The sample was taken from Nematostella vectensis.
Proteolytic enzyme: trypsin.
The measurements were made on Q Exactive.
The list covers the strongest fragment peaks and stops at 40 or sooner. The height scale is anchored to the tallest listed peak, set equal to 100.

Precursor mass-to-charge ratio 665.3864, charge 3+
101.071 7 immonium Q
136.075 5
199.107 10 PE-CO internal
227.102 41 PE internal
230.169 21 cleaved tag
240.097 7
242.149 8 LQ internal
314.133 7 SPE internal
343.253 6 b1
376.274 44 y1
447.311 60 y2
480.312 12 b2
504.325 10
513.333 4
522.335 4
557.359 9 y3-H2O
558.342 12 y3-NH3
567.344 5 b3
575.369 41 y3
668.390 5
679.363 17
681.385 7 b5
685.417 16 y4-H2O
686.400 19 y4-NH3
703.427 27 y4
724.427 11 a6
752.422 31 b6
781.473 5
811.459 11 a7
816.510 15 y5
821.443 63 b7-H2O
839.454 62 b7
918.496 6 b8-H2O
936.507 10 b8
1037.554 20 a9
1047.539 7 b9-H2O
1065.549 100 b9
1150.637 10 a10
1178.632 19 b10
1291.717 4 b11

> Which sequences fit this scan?
(tmt)-LHSGGASPEILQQAK(tmt)
Confidence: firm, 99%

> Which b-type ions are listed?
b1, b2, b3, b5, b6, b7, b8, b9, b10 and b11.